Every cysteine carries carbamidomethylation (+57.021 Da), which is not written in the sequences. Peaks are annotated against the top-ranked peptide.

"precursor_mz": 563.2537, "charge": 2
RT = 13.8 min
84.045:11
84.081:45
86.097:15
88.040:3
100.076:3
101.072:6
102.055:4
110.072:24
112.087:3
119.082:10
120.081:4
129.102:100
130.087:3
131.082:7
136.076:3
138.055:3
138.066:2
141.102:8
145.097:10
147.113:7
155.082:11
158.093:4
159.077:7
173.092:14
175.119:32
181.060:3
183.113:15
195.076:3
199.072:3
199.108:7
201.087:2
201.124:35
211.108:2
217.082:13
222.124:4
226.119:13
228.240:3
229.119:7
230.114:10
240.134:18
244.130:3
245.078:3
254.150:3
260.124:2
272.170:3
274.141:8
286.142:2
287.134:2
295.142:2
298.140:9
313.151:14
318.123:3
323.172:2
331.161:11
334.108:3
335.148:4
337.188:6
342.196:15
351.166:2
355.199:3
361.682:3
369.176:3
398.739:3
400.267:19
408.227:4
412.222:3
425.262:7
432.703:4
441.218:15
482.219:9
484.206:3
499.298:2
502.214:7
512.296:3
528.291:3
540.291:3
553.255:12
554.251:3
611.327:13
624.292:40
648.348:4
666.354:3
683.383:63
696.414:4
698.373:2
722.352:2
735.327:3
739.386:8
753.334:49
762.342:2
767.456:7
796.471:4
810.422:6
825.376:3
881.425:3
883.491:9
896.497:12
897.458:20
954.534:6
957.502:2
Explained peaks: 84.045 (immonium E-18), 84.081 (immonium K-17), 88.040 (a1), 102.055 (immonium E), 112.087 (immonium R-17), 120.081 (immonium F), 158.093 (y1-17), 175.119 (y1), 217.082 (a2), 245.078 (b2), 318.123 (y2-17), 335.148 (y2), 432.703 (y7-17^2+), 441.218 (y7^2+), 482.219 (y3), 484.206 (b4-18), 502.214 (b4), 553.255 (y4), 554.251 (parent-18^2+), 624.292 (y5), 735.327 (y6-18), 753.334 (y6), 881.425 (y7)
Potential peptides: {"DEKEAAFCR": 0.99}
Modifications: only the fixed ones
Elemental formula: C46H72N14O17S
Explained intensity: 29%
Observed mass: 1124.493 Da
Order not shown by the fragments: D1-E2
Likely co-fragmented peptide: EVSAQADLHR (2+, m/z 563.29): 229.119 (b2), 425.262 (y3), 540.291 (y4), 611.327 (y5), 739.386 (y6), 810.422 (y7), 897.458 (y8)

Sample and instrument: The sample was sourced from Myxococcus xanthus DK 1622. Recorded for this sample: strain: DK1622 derivative. Peptides were generated by digestion with trypsin. Spectra were acquired on Q Exactive.